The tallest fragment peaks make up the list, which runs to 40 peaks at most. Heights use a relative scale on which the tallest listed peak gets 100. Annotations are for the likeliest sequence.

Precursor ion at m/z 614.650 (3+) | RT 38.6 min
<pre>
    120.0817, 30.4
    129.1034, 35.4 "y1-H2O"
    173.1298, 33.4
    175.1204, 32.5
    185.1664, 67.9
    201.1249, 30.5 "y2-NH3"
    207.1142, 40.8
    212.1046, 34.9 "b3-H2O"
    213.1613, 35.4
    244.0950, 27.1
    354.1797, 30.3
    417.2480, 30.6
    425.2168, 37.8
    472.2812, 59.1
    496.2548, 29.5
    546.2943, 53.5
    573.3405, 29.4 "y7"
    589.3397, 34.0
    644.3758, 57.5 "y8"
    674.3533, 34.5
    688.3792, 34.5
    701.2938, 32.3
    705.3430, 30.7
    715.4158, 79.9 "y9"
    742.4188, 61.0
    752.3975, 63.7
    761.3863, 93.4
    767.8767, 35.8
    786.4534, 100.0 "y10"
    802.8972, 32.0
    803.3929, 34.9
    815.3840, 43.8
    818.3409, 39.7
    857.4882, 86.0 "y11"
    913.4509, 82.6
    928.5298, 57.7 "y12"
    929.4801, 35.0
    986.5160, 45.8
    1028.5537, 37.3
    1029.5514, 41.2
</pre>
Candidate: ATGPGAETGTAAAAAAAAAAAAK
ID confidence: good, 90%
PTMs: none | Elemental formula: C76H128N24O29 | Theoretical neutral mass: 1840.9279 Da | Explained intensity: 28% | Backbone bonds with an ion: 6 of 22 | Precursor neutral mass: 1840.928 Da
Further peaks fit a co-eluting peptide: IVYGHLDDPASQEIER [z=3] - 175.1204 y1, 213.1613 b2, 417.2480 y3, 546.2943 y4, 674.3533 y5, 761.3863 y6, 913.4509 b8, 929.4801 y8

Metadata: The sample originates from Homo sapiens. The fragments were produced by HCD.